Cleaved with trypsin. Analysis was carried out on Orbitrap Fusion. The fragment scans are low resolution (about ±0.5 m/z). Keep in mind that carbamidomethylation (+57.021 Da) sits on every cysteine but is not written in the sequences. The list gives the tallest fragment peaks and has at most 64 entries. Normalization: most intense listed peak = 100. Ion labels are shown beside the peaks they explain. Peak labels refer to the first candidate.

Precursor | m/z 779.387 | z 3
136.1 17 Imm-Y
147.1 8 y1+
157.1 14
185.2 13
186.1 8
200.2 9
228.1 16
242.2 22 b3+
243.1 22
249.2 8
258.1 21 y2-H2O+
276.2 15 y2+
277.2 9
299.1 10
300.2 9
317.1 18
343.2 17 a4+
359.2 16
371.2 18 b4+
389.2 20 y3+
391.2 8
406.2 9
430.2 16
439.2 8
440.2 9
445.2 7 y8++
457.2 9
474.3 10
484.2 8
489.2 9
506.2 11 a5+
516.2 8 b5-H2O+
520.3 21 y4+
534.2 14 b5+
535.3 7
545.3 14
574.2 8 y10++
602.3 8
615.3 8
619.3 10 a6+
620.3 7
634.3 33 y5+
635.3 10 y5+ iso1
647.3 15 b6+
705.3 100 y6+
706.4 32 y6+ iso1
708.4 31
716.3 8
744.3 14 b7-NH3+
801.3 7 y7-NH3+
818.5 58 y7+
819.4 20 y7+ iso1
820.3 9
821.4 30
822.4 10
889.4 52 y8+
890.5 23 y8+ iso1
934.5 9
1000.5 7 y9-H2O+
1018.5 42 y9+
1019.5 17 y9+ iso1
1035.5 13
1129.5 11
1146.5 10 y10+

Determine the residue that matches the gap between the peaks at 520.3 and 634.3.
Gap: 114.0 | Match: asparagine (N) | Residue mass: 114.0

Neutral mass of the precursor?
In daltons, 2335.139, from (m/z − 1.00728) × 3.

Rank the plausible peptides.
GALEYLNLDNSQEAIANMLEK [99%]

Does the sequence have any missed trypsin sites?
None present.

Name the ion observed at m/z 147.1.
The signal at m/z 147.1 is annotated y1+: the last residue (K), charge 1+.

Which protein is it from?
Sulfotransferase (Tery_1481, Q115Q4), residues 355 to 375.